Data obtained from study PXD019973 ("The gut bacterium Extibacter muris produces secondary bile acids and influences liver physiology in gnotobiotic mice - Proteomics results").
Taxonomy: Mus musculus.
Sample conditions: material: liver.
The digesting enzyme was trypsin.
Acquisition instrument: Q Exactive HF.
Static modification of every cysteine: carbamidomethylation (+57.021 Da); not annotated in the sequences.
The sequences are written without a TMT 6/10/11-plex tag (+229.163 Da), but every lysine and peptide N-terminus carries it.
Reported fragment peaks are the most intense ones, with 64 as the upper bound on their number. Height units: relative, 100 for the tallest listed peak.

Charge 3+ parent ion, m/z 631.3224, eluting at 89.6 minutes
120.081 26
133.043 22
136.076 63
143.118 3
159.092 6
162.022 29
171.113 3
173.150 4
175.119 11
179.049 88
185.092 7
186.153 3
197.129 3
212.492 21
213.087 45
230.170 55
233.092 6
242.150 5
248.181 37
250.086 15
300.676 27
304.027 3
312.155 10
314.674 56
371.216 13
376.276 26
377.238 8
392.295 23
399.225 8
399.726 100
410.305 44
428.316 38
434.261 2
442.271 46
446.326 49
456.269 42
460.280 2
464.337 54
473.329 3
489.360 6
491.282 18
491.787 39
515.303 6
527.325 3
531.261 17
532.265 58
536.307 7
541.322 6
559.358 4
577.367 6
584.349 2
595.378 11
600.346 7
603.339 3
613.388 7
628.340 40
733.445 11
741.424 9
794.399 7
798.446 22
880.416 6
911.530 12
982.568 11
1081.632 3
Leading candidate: GFGHIGIAVPDVYSAC 98%
Modified residues: only the fixed ones | Elemental formula: C83[13C]4H131N20[15N]O24S | Monoisotopic mass: 1890.9501 Da | Mass error: -2.5 ppm | Intensity explained: 55% | Bond coverage: 10 of 15 | Neutral mass: 1890.945 Da | Termini: one end was not made by the enzyme
Assigned peaks:
120.081,immonium F
133.043,immonium C(cam)
136.076,immonium Y
143.118,IG-CO internal
171.113,IG internal
179.049,y_1+
185.092,PD-CO internal
197.129,VP internal
213.087,PD internal
230.170,whole tag
242.150,GIA internal
250.086,y_2+
312.155,VPD internal
314.674,b_4++
371.216,b_5++
399.726,b_6++
434.261,b_2+
456.269,b_7++
491.282,b_3+
491.787,b_8++
541.322,b_9++
600.346,a_4+
628.340,b_4+
741.424,b_5+
798.446,b_6+
911.530,b_7+
982.568,b_8+
1081.632,b_9+